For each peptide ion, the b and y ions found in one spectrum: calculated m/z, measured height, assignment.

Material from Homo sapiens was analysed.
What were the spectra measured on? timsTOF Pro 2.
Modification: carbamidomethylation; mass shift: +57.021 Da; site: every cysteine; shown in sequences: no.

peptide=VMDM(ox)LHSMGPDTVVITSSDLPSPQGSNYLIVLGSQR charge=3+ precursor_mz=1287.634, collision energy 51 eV
- 390.210  340 = y3
- 447.231  710 = y4
- 493.179  210 = b4
- 560.315  154 = y5
- 659.383  944 = y6
- 666.275  729 = b12^2
- 743.321  241 = b6
- 765.344  148 = b14^2
- 766.415  537 = y14^2
- 821.885  340 = b15^2
- 858.457  333 = y16^2
- 872.409  389 = b16^2
- 885.552  340 = y8
- 915.925  315 = b17^2
- 961.394  253 = b8
- 972.513  364 = y18^2
- 1016.029  444 = y19^2
- 1016.955  543 = b19^2
- 1073.497  549 = b20^2
- 1110.069  123 = y21^2
- 1165.539  241 = b22^2
- 1216.145  296 = y23^2
- 1278.095  481 = b24^2
- 1306.711  136 = y12
- 1350.122  1000 = b26^2
- 1430.611  278 = b13
- 1529.680  661 = b14
- 1531.823  574 = y14
- 1601.759  302 = b30^2
- 1618.855  358 = y15

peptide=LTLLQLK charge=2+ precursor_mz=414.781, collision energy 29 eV
- 260.197  341 = y2
- 328.223  399 = b3
- 388.255  273 = y3
- 501.340  341 = y4
- 569.366  327 = b5
- 614.424  605 = y5
- 715.471  1000 = y6

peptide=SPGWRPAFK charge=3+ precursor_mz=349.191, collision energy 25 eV
- 294.181  545 = y2
- 402.729  644 = y6^2
- 431.240  273 = y7^2
- 450.230  523 = b8^2
- 462.271  485 = y4
- 479.767  1000 = y8^2
- 618.372  462 = y5
- 804.452  849 = y6
- 861.473  970 = y7

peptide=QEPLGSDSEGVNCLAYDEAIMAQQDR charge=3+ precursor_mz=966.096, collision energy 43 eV
- 258.108  214 = b2
- 290.146  402 = y2
- 418.204  482 = y3
- 468.245  569 = b4
- 525.267  203 = b5
- 546.263  801 = y4
- 588.769  261 = y10^2
- 612.299  435 = b6
- 617.300  1000 = y5
- 670.301  395 = y11^2
- 727.326  355 = b7
- 748.341  873 = y6
- 814.358  304 = b8
- 842.377  167 = y14^2
- 861.425  308 = y7
- 932.462  348 = y8
- 943.400  333 = b9
- 1000.422  254 = b10
- 1061.504  138 = y9
- 1085.481  254 = y19^2
- 1099.490  217 = b11
- 1176.531  475 = y10
- 1213.533  402 = b12
- 1339.595  279 = y11
- 1373.564  36 = b13
- 1410.632  91 = y12
- 1557.685  203 = b15

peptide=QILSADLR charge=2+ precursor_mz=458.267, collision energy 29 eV
- 288.203  727 = y2
- 355.234  469 = b3
- 403.230  223 = y3
- 442.266  262 = b4
- 474.267  320 = y4
- 561.299  488 = y5
- 674.383  1000 = y6
- 787.467  219 = y7

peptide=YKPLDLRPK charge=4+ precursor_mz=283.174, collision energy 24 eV
- 244.166  977 = y2
- 292.166  244 = b2
- 400.267  1000 = y3
- 513.351  686 = y4
- 628.378  709 = y5
- 741.462  651 = y6

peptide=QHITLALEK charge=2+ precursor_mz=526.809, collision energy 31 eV
- 266.125  305 = b2
- 276.155  185 = y2
- 379.209  324 = b3
- 389.239  375 = y3
- 460.277  185 = y4
- 480.257  382 = b4
- 573.361  266 = y5
- 664.378  606 = b6
- 674.408  220 = y6
- 777.462  259 = b7
- 787.492  1000 = y7
- 906.504  235 = b8

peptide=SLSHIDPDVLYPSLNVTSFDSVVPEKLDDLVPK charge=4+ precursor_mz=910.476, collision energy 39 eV
- 244.166  1000 = y2
- 456.318  487 = y4
- 482.740  546 = b9^2
- 538.298  286 = b5
- 539.282  557 = b10^2
- 577.327  789 = y10^2
- 620.814  697 = b11^2
- 653.325  406 = b6
- 826.420  454 = b15^2
- 865.405  605 = b8
- 875.954  368 = b16^2
- 944.999  595 = y17^2
- 964.473  324 = b9
- 1051.554  449 = y19^2
- 1077.557  330 = b10
- 1108.096  681 = y20^2
- 1153.646  514 = y10
- 1200.139  497 = y22^2
- 1240.621  459 = b11
- 1243.626  227 = b23^2
- 1281.671  373 = y23^2
- 1424.706  238 = b13

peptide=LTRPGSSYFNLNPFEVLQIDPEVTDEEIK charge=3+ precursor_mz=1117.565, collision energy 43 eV
- 518.282  327 = y4
- 530.264  424 = y9^2
- 562.280  341 = b10^2
- 612.346  179 = b6
- 633.309  546 = y5
- 675.844  397 = b12^2
- 699.378  563 = b7
- 708.349  389 = y12^2
- 724.370  336 = b13^2
- 734.357  306 = y6
- 764.891  327 = y13^2
- 797.904  363 = b14^2
- 833.425  223 = y7
- 862.426  410 = b15^2
- 862.442  266 = b8
- 878.946  262 = y15^2
- 911.960  642 = b16^2
- 952.480  162 = y16^2
- 968.502  428 = b17^2
- 1001.007  162 = y17^2
- 1009.510  166 = b9
- 1032.531  1000 = b18^2
- 1058.028  511 = y18^2
- 1059.521  280 = y9
- 1089.073  310 = b19^2
- 1114.570  310 = y19^2
- 1123.553  275 = b10
- 1146.587  437 = b20^2
- 1174.547  341 = y10
- 1287.631  380 = y11
- 1309.168  297 = b23^2
- 1350.680  297 = b12
- 1359.692  515 = b24^2
- 1415.690  197 = y12
- 1417.206  135 = b25^2
- 1490.727  292 = y26^2
- 1546.248  363 = b27^2
- 1602.790  306 = b28^2
- 1627.843  83 = y14

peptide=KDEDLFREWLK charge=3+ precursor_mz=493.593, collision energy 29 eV
- 373.172  195 = b3
- 446.276  305 = y3
- 488.199  211 = b4
- 496.290  409 = y7^2
- 517.251  295 = b8^2
- 553.803  389 = y8^2
- 575.319  225 = y4
- 601.283  262 = b5
- 610.291  335 = b9^2
- 618.325  232 = y9^2
- 666.833  483 = b10^2
- 675.838  1000 = y10^2
- 731.420  205 = y5
- 748.351  238 = b6
- 878.488  77 = y6
- 991.572  235 = y7
- 1033.495  81 = b8
- 1219.574  171 = b9